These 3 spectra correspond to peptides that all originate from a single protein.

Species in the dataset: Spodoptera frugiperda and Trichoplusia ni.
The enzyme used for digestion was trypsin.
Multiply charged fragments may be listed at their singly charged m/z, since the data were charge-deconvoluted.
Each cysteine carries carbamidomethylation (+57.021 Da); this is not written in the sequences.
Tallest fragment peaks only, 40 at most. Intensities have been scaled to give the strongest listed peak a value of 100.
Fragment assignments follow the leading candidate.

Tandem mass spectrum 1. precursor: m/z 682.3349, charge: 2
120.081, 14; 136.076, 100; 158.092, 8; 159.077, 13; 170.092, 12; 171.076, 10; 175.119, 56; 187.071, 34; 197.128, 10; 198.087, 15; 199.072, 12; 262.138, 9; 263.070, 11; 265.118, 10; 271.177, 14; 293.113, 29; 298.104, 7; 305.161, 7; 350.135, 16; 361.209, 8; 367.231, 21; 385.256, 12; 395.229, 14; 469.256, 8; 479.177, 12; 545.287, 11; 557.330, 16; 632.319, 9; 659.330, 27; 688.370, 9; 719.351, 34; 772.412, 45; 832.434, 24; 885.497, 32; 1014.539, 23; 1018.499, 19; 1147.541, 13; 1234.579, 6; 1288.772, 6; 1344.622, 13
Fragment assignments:
y1: 175.12
y3: 385.26
y4: 545.29
y5: 659.33
y6: 772.41
y7: 885.50
y8: 1014.54
b2: 187.07
b3: 350.14
b4: 479.18
y1-NH3: 158.09
y2-NH3: 271.18
a2: 159.08
internal YE-CO: 265.12
internal YE: 293.11
immonium Y: 136.08
Call: DAYEILNCPLR
Estimated probability: 99%

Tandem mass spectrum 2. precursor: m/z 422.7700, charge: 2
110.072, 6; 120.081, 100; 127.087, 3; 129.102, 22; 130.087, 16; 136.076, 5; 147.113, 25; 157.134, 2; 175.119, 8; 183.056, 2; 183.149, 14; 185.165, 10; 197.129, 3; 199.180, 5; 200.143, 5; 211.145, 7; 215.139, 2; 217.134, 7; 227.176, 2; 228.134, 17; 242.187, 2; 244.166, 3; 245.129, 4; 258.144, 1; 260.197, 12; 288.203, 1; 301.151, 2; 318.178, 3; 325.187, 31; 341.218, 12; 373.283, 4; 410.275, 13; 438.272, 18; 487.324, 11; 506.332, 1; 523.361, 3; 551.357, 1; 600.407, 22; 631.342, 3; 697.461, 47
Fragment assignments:
y1: 147.11
y2: 260.20
y3: 373.28
y4: 487.32
y4^2: 244.17
y5: 600.41
y6: 697.46
b2: 245.13
y1-H2O: 129.10
y1-NH3: 130.09
y2-H2O: 242.19
a2: 217.13
internal PL-CO: 183.15
internal IL-CO: 199.18
internal PL: 211.15
internal IL: 227.18
internal LN: 228.13
internal PLN: 325.19
internal LNI: 341.22
internal PLNI: 438.27
internal PLNIL: 551.36
immonium F: 120.08
Call: FPLNILK
Estimated probability: 99%

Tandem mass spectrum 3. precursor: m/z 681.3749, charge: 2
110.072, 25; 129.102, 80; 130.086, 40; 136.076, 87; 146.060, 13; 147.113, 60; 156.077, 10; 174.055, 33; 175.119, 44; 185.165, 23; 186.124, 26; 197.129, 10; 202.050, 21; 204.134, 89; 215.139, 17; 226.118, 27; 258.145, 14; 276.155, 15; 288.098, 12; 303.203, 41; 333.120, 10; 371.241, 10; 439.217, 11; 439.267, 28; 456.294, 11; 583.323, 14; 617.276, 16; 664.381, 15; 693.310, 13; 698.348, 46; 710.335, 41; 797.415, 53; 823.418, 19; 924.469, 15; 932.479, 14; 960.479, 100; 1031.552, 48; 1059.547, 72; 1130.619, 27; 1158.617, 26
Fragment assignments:
y1: 147.11
y2: 204.13
y3: 303.20
b2: 215.14
b3: 371.24
b5: 583.32
b6: 698.35
b7: 797.42
b8: 960.48
b9: 1059.55
b10: 1158.62
y1-H2O: 129.10
y1-NH3: 130.09
y2-H2O: 186.12
y8-NH3^2: 439.22
b2-H2O: 197.13
a8: 932.48
a9: 1031.55
a10: 1130.62
immonium Y: 136.08
Call: ITRPDDVYVVGK
Estimated probability: 99%

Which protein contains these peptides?
Nucleolar protein 11 (LOC118272354, A0A9R0EMV1, Spodoptera frugiperda).

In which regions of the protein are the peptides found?
FPLNILK (100-106), DAYEILNCPLR (172-182), ITRPDDVYVVGK (198-209).

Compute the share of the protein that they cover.
Of the 583 residues in the protein, the peptides cover 30, or 5%.